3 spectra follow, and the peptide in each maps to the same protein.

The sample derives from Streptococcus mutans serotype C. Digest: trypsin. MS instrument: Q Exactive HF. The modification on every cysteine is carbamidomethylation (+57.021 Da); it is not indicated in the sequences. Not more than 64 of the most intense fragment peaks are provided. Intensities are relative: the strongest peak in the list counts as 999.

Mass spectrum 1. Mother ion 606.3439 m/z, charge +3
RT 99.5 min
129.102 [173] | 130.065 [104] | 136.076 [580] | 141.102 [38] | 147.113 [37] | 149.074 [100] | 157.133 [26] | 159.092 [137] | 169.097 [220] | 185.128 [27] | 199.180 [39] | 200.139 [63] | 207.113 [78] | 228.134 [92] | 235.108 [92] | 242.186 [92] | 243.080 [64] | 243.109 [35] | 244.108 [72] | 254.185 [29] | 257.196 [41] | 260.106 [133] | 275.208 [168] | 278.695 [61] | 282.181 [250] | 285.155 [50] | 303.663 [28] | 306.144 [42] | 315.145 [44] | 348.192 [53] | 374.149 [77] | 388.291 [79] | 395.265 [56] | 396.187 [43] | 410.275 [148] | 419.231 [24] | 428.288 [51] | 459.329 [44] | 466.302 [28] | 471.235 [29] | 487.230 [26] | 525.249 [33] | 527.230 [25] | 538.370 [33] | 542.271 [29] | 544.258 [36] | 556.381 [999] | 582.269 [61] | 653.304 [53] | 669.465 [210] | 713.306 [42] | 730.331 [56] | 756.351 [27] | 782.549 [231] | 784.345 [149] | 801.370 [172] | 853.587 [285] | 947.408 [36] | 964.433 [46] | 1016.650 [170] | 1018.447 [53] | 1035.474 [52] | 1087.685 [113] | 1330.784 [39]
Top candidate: MQNLGWAYALIPAIKK
How sure: secure, 99%
Peak identities:
129.102 [173] <y1-H2O> | 130.065 [104] <?> | 136.076 [580] <imm. Y> | 141.102 [38] <internal PA-CO> | 147.113 [37] <y1> | 149.074 [100] <?> | 157.133 [26] <internal AL-CO> | 159.092 [137] <imm. W> | 169.097 [220] <internal PA> | 185.128 [27] <internal AL> | 199.180 [39] <?> | 200.139 [63] <internal NL-CO> | 207.113 [78] <internal AY-CO> | 228.134 [92] <internal NL> | 235.108 [92] <internal AY> | 242.186 [92] <internal IK> | 243.080 [64] <b2-NH3> | 243.109 [35] <internal QN> | 244.108 [72] <internal GW> | 254.185 [29] <?> | 257.196 [41] <y2-H2O> | 260.106 [133] <b2> | 275.208 [168] <y2> | 278.695 [61] <y5(2+)> | 282.181 [250] <internal IPA> | 285.155 [50] <internal NLG> | 303.663 [28] <?> | 306.144 [42] <internal AYA> | 315.145 [44] <internal GWA> | 348.192 [53] <internal YAL> | 374.149 [77] <b3> | 388.291 [79] <y3> | 395.265 [56] <internal ALIP> | 396.187 [43] <?> | 410.275 [148] <internal PAIK> | 419.231 [24] <internal AYAL> | 428.288 [51] <?> | 459.329 [44] <y4> | 466.302 [28] <?> | 471.235 [29] <internal NLGW> | 487.230 [26] <b4> | 525.249 [33] <?> | 527.230 [25] <b5-NH3> | 538.370 [33] <?> | 542.271 [29] <?> | 544.258 [36] <b5> | 556.381 [999] <y5> | 582.269 [61] <?> | 653.304 [53] <?> | 669.465 [210] <y6> | 713.306 [42] <b6-NH3> | 730.331 [56] <b6> | 756.351 [27] <?> | 782.549 [231] <y7> | 784.345 [149] <b7-NH3> | 801.370 [172] <b7> | 853.587 [285] <y8> | 947.408 [36] <b8-NH3> | 964.433 [46] <b8> | 1016.650 [170] <y9> | 1018.447 [53] <b9-NH3> | 1035.474 [52] <b9> | 1087.685 [113] <y10> | 1330.784 [39] <y12>

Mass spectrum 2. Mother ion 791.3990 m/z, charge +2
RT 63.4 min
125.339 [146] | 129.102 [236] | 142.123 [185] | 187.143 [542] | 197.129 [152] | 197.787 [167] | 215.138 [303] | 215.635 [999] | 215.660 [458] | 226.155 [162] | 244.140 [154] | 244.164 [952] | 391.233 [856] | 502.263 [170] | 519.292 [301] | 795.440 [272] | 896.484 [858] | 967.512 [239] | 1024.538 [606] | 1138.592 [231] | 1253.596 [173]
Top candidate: LTNDNGATYIQFPK
How sure: secure, 99%
Peak identities:
125.339 [146] <?> | 129.102 [236] <y1-H2O> | 142.123 [185] <?> | 187.143 [542] <a2> | 197.129 [152] <b2-H2O> | 197.787 [167] <?> | 215.138 [303] <b2> | 215.635 [999] <?> | 215.660 [458] <?> | 226.155 [162] <y2-H2O> | 244.140 [154] <?> | 244.164 [952] <y2> | 391.233 [856] <y3> | 502.263 [170] <y4-NH3> | 519.292 [301] <y4> | 795.440 [272] <y6> | 896.484 [858] <y7> | 967.512 [239] <y8> | 1024.538 [606] <y9> | 1138.592 [231] <y10> | 1253.596 [173] <y11>

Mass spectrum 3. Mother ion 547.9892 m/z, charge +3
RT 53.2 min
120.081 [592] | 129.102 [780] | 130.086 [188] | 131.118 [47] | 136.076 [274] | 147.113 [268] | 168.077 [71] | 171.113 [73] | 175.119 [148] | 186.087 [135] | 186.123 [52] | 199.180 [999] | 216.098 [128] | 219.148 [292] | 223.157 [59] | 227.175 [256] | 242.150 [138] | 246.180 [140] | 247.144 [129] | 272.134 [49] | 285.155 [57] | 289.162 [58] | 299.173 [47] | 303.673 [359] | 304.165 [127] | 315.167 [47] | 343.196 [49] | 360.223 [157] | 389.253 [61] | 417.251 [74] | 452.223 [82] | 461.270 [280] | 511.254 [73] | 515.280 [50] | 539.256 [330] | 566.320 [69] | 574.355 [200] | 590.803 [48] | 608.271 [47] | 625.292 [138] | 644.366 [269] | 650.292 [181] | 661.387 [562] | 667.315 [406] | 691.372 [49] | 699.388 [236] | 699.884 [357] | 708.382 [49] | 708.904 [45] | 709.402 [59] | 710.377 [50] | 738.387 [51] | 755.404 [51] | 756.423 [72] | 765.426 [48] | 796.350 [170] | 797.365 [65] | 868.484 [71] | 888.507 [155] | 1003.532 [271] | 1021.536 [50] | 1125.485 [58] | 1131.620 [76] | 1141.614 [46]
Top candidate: ILQGVKDNLSLTNVK
How sure: secure, 99%
Peak identities:
120.081 [592] <?> | 129.102 [780] <y1-H2O> | 130.086 [188] <y1-NH3> | 131.118 [47] <?> | 136.076 [274] <?> | 147.113 [268] <y1> | 168.077 [71] <?> | 171.113 [73] <?> | 175.119 [148] <?> | 186.087 [135] <internal QG> | 186.123 [52] <?> | 199.180 [999] <a2> | 216.098 [128] <internal TN> | 219.148 [292] <?> | 223.157 [59] <?> | 227.175 [256] <b2> | 242.150 [138] <internal LQ> | 246.180 [140] <y2> | 247.144 [129] <?> | 272.134 [49] <?> | 285.155 [57] <internal QGV> | 289.162 [58] <?> | 299.173 [47] <internal LQG> | 303.673 [359] <?> | 304.165 [127] <?> | 315.167 [47] <internal NLS> | 343.196 [49] <y3-NH3> | 360.223 [157] <y3> | 389.253 [61] <?> | 417.251 [74] <?> | 452.223 [82] <?> | 461.270 [280] <y4> | 511.254 [73] <?> | 515.280 [50] <?> | 539.256 [330] <?> | 566.320 [69] <y10(2+)> | 574.355 [200] <y5> | 590.803 [48] <?> | 608.271 [47] <?> | 625.292 [138] <?> | 644.366 [269] <y12(2+)> | 650.292 [181] <?> | 661.387 [562] <y6> | 667.315 [406] <?> | 691.372 [49] <?> | 699.388 [236] <y13-H2O(2+)> | 699.884 [357] <y13-NH3(2+)> | 708.382 [49] <y13(2+)> | 708.904 [45] <?> | 709.402 [59] <?> | 710.377 [50] <?> | 738.387 [51] <?> | 755.404 [51] <?> | 756.423 [72] <y14-NH3(2+)> | 765.426 [48] <?> | 796.350 [170] <?> | 797.365 [65] <?> | 868.484 [71] <b8> | 888.507 [155] <y8> | 1003.532 [271] <y9> | 1021.536 [50] <?> | 1125.485 [58] <?> | 1131.620 [76] <y10> | 1141.614 [46] <?>

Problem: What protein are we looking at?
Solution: PTS mannose/fructose/sorbose transporter family subunit IID (IGS65_009085, A0AAX1K2R3).

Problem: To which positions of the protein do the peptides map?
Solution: MQNLGWAYALIPAIKK (31-46), LTNDNGATYIQFPK (214-227), ILQGVKDNLSLTNVK (240-254).

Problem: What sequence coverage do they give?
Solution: Out of 308 residues, 45; that is 15%.